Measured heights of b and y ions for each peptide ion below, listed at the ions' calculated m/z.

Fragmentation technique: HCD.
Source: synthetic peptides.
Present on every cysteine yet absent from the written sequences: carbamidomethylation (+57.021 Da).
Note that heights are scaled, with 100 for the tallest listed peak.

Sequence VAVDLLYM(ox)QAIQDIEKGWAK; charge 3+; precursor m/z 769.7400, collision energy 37
1) 1696.836 (2.00%) y14
2) 1533.773 (5.00%) y13
3) 1386.738 (14.00%) y12
4) 1258.679 (25.00%) y11
5) 1187.642 (31.01%) y10
6) 1074.558 (37.01%) y9
7) 1019.519 (2.00%) y17++
8) 962.006 (2.00%) y16++
9) 946.499 (26.00%) y8
10) 905.464 (4.00%) y15++
11) 848.922 (10.00%) y14++
12) 831.472 (23.00%) y7
13) 774.440 (2.00%) b7
14) 767.390 (10.00%) y13++
15) 718.388 (24.00%) y6
16) 693.872 (5.00%) y12++
17) 629.843 (3.00%) y11++
18) 611.376 (3.00%) b6
19) 594.325 (2.00%) y10++
20) 589.346 (34.01%) y5
21) 537.783 (2.00%) y9++
22) 498.292 (6.00%) b5
23) 461.251 (42.99%) y4
24) 404.229 (10.00%) y3
25) 385.208 (18.99%) b4
26) 270.181 (8.00%) b3
27) 218.150 (23.00%) y2
28) 171.113 (100.00%) b2
29) 147.113 (13.00%) y1

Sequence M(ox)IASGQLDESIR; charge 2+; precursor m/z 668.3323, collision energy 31
1) 1188.622 (4.00%) y11
2) 1075.538 (100.00%) y10
3) 1004.501 (70.02%) y9
4) 917.469 (33.01%) y8
5) 860.447 (8.00%) y7
6) 732.389 (18.01%) y6
7) 717.360 (1.00%) b7
8) 619.305 (17.00%) y5
9) 604.276 (2.00%) b6
10) 538.273 (2.00%) y10++
11) 504.278 (16.00%) y4
12) 419.196 (4.00%) b4
13) 375.235 (8.00%) y3
14) 332.164 (39.99%) b3
15) 288.203 (2.00%) y2
16) 261.127 (48.00%) b2
17) 175.119 (9.00%) y1

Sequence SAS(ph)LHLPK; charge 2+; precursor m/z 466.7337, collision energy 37
1) 607.393 (5.00%) y5
2) 576.218 (2.00%) b5
3) 494.309 (13.00%) y4
4) 357.250 (18.99%) y3
5) 326.075 (1.00%) b3
6) 304.200 (1.00%) y5++
7) 247.658 (4.00%) y4++
8) 244.166 (100.00%) y2
9) 159.076 (3.00%) b2
10) 147.113 (34.01%) y1

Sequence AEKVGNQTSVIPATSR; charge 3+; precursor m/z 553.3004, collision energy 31
1) 1127.605 (2.00%) b11
2) 1014.521 (9.00%) b10
3) 931.521 (2.00%) y9
4) 915.453 (4.00%) b9
5) 830.473 (13.00%) y8
6) 828.421 (1.00%) b8
7) 743.441 (9.00%) y7
8) 729.407 (3.00%) y14++
9) 727.373 (3.00%) b7
10) 644.373 (17.00%) y6
11) 599.315 (1.00%) b6
12) 531.289 (100.00%) y5
13) 485.272 (2.00%) b5
14) 434.236 (6.00%) y4
15) 428.250 (2.00%) b4
16) 414.714 (2.00%) b8++
17) 364.190 (2.00%) b7++
18) 363.199 (4.00%) y3
19) 329.182 (1.00%) b3
20) 322.690 (2.00%) y6++
21) 266.148 (22.00%) y5++
22) 201.087 (4.00%) b2
23) 175.119 (3.00%) y1

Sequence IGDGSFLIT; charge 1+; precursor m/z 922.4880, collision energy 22
1) 809.404 (6.00%) y8
2) 803.430 (100.00%) b8
3) 752.383 (8.00%) y7
4) 690.346 (74.02%) b7
5) 577.262 (18.99%) b6
6) 493.302 (3.00%) y4
7) 430.193 (3.00%) b5
8) 343.161 (2.00%) b4

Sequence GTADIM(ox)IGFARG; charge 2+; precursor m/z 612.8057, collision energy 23
1) 1066.535 (10.00%) y10
2) 995.498 (24.00%) y9
3) 880.471 (21.00%) y8
4) 775.365 (9.00%) b8
5) 767.387 (81.01%) y7
6) 718.344 (33.01%) b7
7) 620.352 (58.01%) y6
8) 575.290 (21.00%) b11++
9) 533.771 (50.98%) y10++
10) 507.267 (100.00%) y5
11) 498.253 (10.00%) y9++
12) 458.225 (38.99%) b5
13) 450.246 (17.00%) y4
14) 440.739 (8.00%) y8++
15) 345.140 (26.00%) b4
16) 303.178 (18.99%) y3
17) 232.140 (8.00%) y2
18) 159.076 (13.00%) b2

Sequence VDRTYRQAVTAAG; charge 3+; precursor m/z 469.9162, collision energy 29
1) 666.855 (23.00%) b12++
2) 631.336 (100.00%) b11++
3) 595.817 (38.99%) b10++
4) 545.294 (9.00%) b9++
5) 495.759 (6.00%) b8++
6) 147.076 (15.00%) y2

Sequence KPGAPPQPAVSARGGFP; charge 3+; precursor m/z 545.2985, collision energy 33
1) 958.510 (100.00%) y10
2) 861.458 (35.72%) y9
3) 844.468 (15.31%) b9
4) 790.421 (79.57%) y8
5) 759.912 (17.35%) b16++
6) 753.397 (5.10%) y16++
7) 691.352 (86.75%) y7
8) 686.378 (4.08%) b15++
9) 676.378 (83.66%) b7
10) 640.841 (3.06%) y13++
11) 604.320 (17.35%) y6
12) 548.319 (20.40%) b6
13) 479.759 (32.66%) y10++
14) 451.266 (68.36%) b5
15) 422.737 (18.37%) b9++
16) 387.219 (15.31%) b8++
17) 354.214 (52.02%) b4
18) 338.692 (29.60%) b7++
19) 283.176 (27.55%) b3
20) 274.663 (12.24%) b6++
21) 226.155 (8.17%) b2
22) 226.137 (6.12%) b5++
23) 116.071 (70.40%) y1